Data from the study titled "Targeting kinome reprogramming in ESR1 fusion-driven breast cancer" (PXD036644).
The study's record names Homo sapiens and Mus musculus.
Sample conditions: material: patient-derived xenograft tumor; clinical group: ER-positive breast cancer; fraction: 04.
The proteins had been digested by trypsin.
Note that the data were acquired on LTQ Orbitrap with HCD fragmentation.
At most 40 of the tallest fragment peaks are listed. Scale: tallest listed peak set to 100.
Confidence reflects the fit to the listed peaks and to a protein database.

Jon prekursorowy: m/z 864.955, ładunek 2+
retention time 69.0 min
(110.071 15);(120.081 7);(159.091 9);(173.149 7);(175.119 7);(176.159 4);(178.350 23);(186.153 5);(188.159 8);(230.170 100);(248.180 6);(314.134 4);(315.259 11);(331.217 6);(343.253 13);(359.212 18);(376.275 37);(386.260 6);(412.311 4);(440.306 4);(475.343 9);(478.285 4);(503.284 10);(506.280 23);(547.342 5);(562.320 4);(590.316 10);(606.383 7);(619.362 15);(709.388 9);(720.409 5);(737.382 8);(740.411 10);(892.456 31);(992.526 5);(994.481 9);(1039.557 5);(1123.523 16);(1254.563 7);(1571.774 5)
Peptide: [TMT6plex]-LC[Carbamidomethyl]SFQEEMVK[TMT6plex], probability 99%
Calculated monoisotopic mass: 1727.8992 Da | Matched intensity: 53% | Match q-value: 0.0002 | Source protein: Hyaluronan mediated motility receptor (HMMR, O75330) | Position in protein: 360-369 | Measured neutral mass: 1727.895 Da | Order taken from the database: Q5-E6
Explained peaks: y1 (376.275) | y2 (475.343) | y3 (606.383) | y6 (992.526) | b1 (343.253) | b2 (503.284) | b3 (590.316) | b4 (737.382) | b6 (994.481) | b7 (1123.523) | b8 (1254.563) | a1 (315.259) | a3 (562.320) | a4 (709.388) | F immonium (120.081) | whole tag (230.170)